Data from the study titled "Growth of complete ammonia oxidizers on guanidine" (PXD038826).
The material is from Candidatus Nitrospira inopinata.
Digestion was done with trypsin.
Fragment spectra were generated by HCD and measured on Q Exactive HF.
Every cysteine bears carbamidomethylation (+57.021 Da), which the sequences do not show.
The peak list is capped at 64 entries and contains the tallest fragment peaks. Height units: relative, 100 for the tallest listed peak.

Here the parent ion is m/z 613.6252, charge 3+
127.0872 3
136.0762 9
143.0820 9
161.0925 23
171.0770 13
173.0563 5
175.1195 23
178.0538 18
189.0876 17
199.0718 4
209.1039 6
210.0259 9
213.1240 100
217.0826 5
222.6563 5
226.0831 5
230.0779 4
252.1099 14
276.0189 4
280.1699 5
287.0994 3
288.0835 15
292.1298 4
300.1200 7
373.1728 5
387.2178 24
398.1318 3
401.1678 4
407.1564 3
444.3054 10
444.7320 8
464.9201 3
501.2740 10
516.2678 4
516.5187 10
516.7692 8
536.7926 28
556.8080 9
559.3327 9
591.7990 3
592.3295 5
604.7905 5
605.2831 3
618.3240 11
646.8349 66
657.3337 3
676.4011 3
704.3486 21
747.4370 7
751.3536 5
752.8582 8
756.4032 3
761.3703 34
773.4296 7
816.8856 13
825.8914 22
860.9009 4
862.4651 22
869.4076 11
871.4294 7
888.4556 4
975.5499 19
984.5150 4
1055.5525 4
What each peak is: y1 175.12; y3 444.31; y3²⁺ 222.66; y4 559.33; y4²⁺ 280.17; y6 773.43; y6²⁺ 387.22; y7 888.46; y7²⁺ 444.73; y8²⁺ 501.27; y9²⁺ 536.79; y10²⁺ 618.32; y11²⁺ 646.83; y12²⁺ 704.35; y13²⁺ 761.37; y14²⁺ 825.89; y15²⁺ 869.41; b2 189.09; y5-NH3 657.33; y6-NH3 756.40; y7-NH3 871.43; y8-NH3 984.52; y9-NH3 1055.55; y13-NH3²⁺ 752.86; y14-H2O²⁺ 816.89; y15-NH3²⁺ 860.90; b2-H2O 171.08; b3-H2O 300.12; a2 161.09; internal-DG 173.06; internal-SE-H2O 199.07; internal-SE 217.08; internal-ND 230.08; internal-NDG 287.10; internal-GYA 292.13; internal-DGYA 407.16; Imm-Y 136.08
Possible identities:
1. TSENDGYAIDVDDLRR: 0.99
Modified residues: none
Elemental formula: C75H119N23O31
Calculated monoisotopic mass: 1837.8442 Da
Precursor error: +5.2 ppm
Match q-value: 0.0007
Protein's organism: Candidatus Nitrospira
Residues the ladder does not order: V11-D12, L14-R15